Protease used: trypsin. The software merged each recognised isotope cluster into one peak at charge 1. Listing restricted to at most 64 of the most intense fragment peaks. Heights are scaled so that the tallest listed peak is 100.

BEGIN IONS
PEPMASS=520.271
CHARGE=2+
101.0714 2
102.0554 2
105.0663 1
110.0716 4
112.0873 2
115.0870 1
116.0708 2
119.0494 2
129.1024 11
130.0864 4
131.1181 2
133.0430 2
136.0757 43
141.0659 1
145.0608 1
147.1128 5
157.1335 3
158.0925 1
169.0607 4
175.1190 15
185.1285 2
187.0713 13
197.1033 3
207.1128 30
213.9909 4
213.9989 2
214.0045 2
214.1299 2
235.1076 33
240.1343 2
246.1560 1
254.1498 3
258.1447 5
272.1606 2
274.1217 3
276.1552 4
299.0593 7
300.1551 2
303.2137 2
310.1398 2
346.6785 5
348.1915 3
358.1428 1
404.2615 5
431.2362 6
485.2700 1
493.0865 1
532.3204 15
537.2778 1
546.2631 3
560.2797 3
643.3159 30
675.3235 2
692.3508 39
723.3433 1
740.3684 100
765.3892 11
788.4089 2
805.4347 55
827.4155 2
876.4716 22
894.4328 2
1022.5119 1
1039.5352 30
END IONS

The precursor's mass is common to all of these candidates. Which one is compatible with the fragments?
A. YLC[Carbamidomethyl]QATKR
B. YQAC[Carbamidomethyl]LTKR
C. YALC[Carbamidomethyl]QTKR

Result: C, YALC[Carbamidomethyl]QTKR.

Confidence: 99%
Matched peaks: y1 = 175.1190; y2 = 303.2137; y3 = 404.2615; y4 = 532.3204; y5 = 692.3508; y5++ = 346.6785; y6 = 805.4347; y7 = 876.4716; b2 = 235.1076; b3 = 348.1915; y1-NH3 = 158.0925; y5-NH3 = 675.3235; y6-NH3 = 788.4089; a2 = 207.1128; precursor = 1039.5352; AL-CO internal = 157.1335; AL internal = 185.1285; LC[Carbamidomethyl] internal = 274.1217; Q immonium = 101.0714; R-NH3 immonium = 112.0873; C(cam) immonium = 133.0430; Y immonium = 136.0757